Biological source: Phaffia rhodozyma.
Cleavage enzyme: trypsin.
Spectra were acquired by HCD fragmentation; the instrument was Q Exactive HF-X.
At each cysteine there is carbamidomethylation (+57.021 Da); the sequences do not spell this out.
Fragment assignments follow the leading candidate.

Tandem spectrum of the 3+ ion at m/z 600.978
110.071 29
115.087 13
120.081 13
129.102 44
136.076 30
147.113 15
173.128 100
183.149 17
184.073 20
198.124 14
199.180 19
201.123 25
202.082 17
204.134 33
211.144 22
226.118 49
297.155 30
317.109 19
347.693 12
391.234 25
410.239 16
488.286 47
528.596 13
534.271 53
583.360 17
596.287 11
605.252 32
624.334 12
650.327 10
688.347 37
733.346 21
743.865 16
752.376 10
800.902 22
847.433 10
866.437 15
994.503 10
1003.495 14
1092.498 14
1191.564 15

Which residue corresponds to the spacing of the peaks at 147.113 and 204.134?
Gap of 57.021 observed, consistent with residue mass 57.021 for glycine (G).

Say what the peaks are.
mz,ion
147.113,y1
204.134,y2
605.252,y6
733.346,y7
1092.498,y10
1191.564,y11
596.287,y11++
688.347,y13++
752.376,y14++
800.902,y15++
534.271,y15+++
201.123,b2
129.102,y1-H2O
743.865,y14-NH3++
173.128,a2
297.155,int. PQA
410.239,int. PQAI
624.334,int. PQAIVD

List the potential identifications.
TVPQAIVDMLKGDNDGK
Certainty: 99%